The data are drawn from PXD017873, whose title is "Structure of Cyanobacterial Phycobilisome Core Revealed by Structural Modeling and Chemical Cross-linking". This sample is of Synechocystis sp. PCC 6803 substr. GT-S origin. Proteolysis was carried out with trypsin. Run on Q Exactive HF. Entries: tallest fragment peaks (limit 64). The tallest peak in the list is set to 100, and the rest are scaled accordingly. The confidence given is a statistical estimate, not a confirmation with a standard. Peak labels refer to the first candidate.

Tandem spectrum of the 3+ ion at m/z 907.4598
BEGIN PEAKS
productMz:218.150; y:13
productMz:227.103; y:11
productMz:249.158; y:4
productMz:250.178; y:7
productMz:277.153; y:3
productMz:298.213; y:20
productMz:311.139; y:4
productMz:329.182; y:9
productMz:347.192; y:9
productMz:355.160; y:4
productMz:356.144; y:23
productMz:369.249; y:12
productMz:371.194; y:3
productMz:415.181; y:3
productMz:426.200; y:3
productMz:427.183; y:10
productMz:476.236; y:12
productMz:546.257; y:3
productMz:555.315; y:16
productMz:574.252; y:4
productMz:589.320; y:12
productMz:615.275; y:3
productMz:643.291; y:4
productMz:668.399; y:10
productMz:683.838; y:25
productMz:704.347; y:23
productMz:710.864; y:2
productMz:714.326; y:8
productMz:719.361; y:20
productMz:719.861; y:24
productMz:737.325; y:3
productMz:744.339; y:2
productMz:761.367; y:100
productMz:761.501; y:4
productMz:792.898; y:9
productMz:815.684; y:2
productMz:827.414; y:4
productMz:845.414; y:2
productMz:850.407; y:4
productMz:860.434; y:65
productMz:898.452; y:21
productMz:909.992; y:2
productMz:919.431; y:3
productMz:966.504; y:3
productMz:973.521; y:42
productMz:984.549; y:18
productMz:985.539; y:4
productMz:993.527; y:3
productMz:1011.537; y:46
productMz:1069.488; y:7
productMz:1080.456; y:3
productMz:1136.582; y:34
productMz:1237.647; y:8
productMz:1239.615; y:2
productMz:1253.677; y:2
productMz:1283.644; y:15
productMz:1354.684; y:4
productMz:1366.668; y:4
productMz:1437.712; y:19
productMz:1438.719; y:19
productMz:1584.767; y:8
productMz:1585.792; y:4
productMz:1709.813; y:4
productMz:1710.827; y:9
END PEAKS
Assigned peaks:
ion	m/z
y2 +AK	218.150
y3 +E	347.192
y4 +E	476.236
y5 +I	589.320
y6 +D	704.347
y7 +G	761.367
y8 +V	860.434
y9 +L	973.521
y10 +Y	1136.582
y11 +F	1283.644
y12 +A	1354.684
y15 +PEQ[Deamidated]	1709.813
b3 +AIL	298.213
b4 +A	369.249
b6 +GE	555.315
b7 +L	668.399
b9 +DD	898.452
b10 +L	1011.537
b13 +PEQ[Deamidated]	1366.668
b14 +A	1437.712
b15 +F	1584.767
y3-H2O	329.182
y7-NH3	744.339
b10-H2O	993.527
internal PE	227.103
internal YL-CO	249.158
internal YL	277.153
internal FY	311.139
internal PEQ[Deamidated]	356.144
internal LAGE	371.194
internal GELD	415.181
internal PEQ[Deamidated]A	427.183
internal PEQ[Deamidated]AF	574.252
b14 isotope	1438.719
Candidates, best first:
- AILAGELDDLPEQ[Deamidated]AFYLVGDIEEAK, probability 0.95
Formula: C123H190N26O43 | Calculated monoisotopic mass: 2719.3480 Da | Precursor error: +3.5 ppm | Intensity explained: 75% | Protein: ATP synthase subunit beta (atpD, P26527) | Precursor neutral mass: 2719.358 Da | Residues the ladder does not order: A1-L3, G5-E6, P11-Q13, A24-K25